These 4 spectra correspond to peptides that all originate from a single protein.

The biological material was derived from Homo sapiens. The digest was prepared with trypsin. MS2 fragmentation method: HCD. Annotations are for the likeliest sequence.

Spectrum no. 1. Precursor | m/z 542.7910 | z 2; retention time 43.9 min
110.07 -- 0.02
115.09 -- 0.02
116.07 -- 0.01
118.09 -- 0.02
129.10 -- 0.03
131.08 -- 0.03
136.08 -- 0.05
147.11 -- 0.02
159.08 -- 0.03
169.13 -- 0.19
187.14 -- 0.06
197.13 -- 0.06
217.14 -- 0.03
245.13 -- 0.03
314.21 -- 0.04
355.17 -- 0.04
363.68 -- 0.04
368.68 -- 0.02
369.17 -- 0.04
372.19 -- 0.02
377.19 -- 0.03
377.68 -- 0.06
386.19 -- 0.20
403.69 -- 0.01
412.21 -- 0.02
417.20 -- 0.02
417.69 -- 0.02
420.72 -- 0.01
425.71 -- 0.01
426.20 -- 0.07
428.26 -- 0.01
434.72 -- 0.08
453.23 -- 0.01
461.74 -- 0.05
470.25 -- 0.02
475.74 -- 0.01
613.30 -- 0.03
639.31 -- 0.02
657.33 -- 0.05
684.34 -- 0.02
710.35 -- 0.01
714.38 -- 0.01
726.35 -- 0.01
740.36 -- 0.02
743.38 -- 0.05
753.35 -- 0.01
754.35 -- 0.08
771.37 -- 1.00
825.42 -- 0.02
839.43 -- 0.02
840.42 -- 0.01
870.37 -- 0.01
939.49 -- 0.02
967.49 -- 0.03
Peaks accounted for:
118.09: y1
131.08: a2
159.08: b2
169.13: PV-28 internal
197.13: PV internal
314.21: y3
377.19: b7-18^2
377.68: b7-17^2
386.19: b7^2
425.71: b8-18^2
426.20: b8-17^2
428.26: b4
434.72: b8^2
475.74: b9-17^2
657.33: b6
743.38: a7
754.35: b7-17
771.37: b7
967.49: b9
Rank 1: SAIRDNNPVV, 99%

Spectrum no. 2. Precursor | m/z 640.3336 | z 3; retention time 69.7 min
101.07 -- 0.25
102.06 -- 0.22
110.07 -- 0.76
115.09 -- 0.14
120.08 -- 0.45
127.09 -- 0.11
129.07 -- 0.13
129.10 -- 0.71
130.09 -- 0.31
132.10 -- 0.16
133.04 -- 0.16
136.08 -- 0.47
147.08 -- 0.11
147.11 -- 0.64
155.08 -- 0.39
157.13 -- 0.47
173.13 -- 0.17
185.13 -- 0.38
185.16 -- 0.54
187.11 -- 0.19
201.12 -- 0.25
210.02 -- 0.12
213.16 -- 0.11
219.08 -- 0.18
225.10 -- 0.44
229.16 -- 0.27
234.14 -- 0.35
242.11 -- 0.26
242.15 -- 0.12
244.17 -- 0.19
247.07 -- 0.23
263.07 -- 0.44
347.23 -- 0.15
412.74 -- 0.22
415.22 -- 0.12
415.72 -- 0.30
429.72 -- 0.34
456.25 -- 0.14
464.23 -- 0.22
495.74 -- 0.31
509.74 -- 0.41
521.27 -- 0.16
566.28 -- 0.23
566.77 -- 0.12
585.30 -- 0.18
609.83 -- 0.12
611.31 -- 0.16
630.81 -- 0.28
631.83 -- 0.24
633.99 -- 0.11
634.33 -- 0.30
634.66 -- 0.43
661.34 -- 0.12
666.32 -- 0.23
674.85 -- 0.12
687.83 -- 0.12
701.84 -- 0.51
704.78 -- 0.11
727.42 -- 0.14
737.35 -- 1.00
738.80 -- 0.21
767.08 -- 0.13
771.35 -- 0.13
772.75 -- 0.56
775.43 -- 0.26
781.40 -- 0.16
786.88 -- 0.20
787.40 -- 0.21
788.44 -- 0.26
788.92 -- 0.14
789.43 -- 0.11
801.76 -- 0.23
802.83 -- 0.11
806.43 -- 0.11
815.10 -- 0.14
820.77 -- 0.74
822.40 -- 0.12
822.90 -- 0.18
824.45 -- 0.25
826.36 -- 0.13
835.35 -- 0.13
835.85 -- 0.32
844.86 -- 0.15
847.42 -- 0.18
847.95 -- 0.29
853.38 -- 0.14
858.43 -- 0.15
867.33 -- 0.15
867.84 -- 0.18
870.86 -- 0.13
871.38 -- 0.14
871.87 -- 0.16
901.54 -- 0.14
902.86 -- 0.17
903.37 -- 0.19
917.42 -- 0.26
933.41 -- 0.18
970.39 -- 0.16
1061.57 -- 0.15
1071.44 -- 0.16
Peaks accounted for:
102.06: imm E
110.07: imm H
129.10: y1-18
130.09: y1-17
133.04: imm C(cam)
147.11: y1
225.10: b2
234.14: y2
242.15: AAV internal
347.23: y3
429.72: b8^2
509.74: b9^2
566.28: b10^2
630.81: b11^2
634.33: precursor-18^3
634.66: precursor-17^3
666.32: b12^2
701.84: b13^2
737.35: b14^2
786.88: b15^2
788.44: y8
847.95: y16^2
858.43: b8
901.54: y9
1061.57: y10
Rank 1: SHSRPVGHC(cam)LEAAAVLSK, 99%

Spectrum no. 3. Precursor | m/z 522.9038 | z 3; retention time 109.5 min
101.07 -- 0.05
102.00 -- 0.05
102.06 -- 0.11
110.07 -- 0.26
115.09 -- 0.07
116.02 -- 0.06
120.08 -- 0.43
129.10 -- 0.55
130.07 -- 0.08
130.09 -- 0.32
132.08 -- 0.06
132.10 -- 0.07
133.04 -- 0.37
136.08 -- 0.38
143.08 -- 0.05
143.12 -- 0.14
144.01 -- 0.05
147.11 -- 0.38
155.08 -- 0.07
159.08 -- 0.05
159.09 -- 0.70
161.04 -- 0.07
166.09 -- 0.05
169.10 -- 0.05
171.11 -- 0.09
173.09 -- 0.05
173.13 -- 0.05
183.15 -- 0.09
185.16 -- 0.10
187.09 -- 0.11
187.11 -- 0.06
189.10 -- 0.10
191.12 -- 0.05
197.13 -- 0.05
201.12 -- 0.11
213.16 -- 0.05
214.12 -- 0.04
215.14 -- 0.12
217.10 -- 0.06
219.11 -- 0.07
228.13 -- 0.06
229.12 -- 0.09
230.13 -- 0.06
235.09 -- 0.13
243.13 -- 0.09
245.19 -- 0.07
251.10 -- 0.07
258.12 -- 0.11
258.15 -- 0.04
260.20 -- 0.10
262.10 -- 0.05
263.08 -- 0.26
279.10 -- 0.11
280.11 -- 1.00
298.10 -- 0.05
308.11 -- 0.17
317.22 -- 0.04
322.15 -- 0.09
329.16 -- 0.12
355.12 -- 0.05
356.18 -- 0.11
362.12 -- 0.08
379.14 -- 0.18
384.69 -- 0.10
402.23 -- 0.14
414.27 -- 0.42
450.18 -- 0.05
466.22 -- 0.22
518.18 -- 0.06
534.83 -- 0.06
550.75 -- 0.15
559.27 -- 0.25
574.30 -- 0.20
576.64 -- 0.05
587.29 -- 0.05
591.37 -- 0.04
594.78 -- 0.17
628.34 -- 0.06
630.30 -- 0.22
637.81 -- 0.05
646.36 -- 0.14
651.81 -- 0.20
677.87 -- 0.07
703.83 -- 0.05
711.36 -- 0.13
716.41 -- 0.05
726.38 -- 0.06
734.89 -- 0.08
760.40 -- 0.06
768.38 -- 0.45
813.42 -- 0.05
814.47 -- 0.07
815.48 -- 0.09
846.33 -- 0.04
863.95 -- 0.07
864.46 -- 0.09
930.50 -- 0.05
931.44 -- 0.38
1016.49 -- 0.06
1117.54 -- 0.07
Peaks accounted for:
110.07: imm H
115.09: AA-28 internal
120.08: imm F
129.10: y1-18
130.09: y1-17
133.04: a1
136.08: imm Y
143.08: AA internal
143.12: GL-28 internal
147.11: y1
155.08: PG internal
159.09: imm W
171.11: GL internal
191.12: FA-28 internal
219.11: FA internal
230.13: AW-28 internal
258.12: AW internal
260.20: y2
280.11: a2
298.10: HC(cam) internal
308.11: b2
317.22: y3
329.16: AAW internal
355.12: GHC(cam) internal
356.18: y6^2
379.14: b3
384.69: y7^2
414.27: y4
450.18: b4
466.22: y8^2
518.18: YGHC(cam) internal
550.75: y9-17^2
559.27: y9^2
574.30: y5
594.78: y10^2
630.30: y11^2
703.83: y12^2
711.36: y6
768.38: y7
931.44: y8
Rank 1: C(cam)FAAWYGHC(cam)PGLK, 99%

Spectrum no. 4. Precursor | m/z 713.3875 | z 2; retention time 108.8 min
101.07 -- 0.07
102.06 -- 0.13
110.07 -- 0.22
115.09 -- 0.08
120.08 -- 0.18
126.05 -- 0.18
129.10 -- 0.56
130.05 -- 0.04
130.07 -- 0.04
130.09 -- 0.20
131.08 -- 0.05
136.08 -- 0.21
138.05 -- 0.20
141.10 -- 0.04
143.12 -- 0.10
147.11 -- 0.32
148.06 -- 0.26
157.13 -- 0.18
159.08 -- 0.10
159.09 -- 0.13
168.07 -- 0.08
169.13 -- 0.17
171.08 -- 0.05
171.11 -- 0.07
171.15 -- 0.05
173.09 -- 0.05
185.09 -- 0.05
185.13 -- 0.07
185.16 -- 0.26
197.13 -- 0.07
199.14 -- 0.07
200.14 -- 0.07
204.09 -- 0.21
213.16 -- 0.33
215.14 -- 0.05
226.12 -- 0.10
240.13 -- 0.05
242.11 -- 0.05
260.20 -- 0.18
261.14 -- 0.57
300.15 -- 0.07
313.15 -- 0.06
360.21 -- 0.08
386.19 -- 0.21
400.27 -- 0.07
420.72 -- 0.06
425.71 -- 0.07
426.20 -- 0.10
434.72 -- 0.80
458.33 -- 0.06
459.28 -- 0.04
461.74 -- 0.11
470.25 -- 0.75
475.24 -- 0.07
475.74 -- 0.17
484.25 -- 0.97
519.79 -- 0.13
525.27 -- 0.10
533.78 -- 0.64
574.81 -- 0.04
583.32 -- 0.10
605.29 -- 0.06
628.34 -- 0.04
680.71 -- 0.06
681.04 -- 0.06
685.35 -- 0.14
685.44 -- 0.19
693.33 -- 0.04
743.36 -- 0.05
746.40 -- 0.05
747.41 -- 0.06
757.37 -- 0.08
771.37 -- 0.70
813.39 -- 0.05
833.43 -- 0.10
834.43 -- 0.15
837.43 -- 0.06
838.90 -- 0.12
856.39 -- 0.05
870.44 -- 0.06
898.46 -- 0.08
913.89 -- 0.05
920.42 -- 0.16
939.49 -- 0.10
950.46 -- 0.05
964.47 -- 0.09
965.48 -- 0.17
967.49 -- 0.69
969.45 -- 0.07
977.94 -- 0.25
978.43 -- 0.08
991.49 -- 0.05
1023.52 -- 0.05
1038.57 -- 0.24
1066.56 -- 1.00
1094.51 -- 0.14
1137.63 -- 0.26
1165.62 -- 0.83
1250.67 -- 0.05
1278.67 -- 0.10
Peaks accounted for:
102.06: imm E
130.05: y1-18
131.08: a2
148.06: y1
157.13: AI-28 internal
159.08: b2
169.13: PV-28 internal
171.15: VV-28 internal
185.13: AI internal
185.16: VL-28 internal
197.13: PV internal
199.14: VV internal
213.16: VL internal
261.14: y2
360.21: y3
386.19: b7^2
425.71: b8-18^2
426.20: b8-17^2
434.72: b8^2
459.28: y4
475.24: b9-18^2
475.74: b9-17^2
484.25: b9^2
525.27: b5-18
533.78: b10^2
574.81: b11-17^2
583.32: b11^2
771.37: b7
950.46: b9-17
967.49: b9
1038.57: a10
1066.56: b10
1137.63: a11
1165.62: b11
1250.67: y11-17
Rank 1: SAIRDNNPVVVLE, 99%

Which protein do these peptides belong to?
Pyruvate dehydrogenase E1 component subunit beta, mitochondrial (PDHB, P11177).

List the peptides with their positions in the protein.
CFAAWYGHCPGLK (161-173), SAIRDNNPVV (189-198), SAIRDNNPVVVLE (189-201), SHSRPVGHCLEAAAVLSK (241-258).

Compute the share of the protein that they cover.
The protein has 359 residues and they cover 44 of them (12%).